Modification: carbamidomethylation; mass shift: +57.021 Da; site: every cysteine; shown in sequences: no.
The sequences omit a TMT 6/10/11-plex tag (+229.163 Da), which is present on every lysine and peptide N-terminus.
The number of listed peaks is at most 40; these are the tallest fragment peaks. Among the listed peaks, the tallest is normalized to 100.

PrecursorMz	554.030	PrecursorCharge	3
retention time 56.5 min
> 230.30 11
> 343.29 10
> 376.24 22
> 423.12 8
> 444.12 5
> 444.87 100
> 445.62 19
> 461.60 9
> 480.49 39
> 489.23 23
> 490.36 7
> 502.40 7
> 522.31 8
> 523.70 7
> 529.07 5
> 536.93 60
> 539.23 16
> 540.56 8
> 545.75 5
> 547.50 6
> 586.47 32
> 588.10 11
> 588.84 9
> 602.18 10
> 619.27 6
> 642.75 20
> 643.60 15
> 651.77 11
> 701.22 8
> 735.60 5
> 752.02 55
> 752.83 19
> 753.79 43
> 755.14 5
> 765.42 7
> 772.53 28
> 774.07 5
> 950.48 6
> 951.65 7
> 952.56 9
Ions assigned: 376.24: y1, 489.23: y2, 701.22: y4, 772.53: y5, 444.12: y6 2+, 480.49: b4 2+, 536.93: b5 2+, 586.47: b6 2+, 642.75: b7 2+, 490.36: y2 13C
Best hit: KWDALVIK - 99%
Chemical formula: C71[13C]12H137N14[15N]3O17
Backbone bonds with an ion: 6 of 7
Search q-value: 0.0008
Source protein: StAR-related lipid transfer protein 7, mitochondrial (STARD7, Q9NQZ5)
Protein positions: 191-198
Observed mass: 1659.068 Da
Order taken from the database: K1-W2

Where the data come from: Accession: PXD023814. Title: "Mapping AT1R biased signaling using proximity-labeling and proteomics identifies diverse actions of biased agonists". Biological source: Homo sapiens. Conditions of this sample: material: cells (streptavidin-enriched proximity-labeled proteins); genotype: doxycycline-inducible AT1R-APEX overexpression; extract: biotin-streptavidin enrichment; method: TMT multiplexed labeling, Orbitrap. The protease used was trypsin. Fragmentation type: CID. The fragment scans are low resolution (about ±0.5 m/z).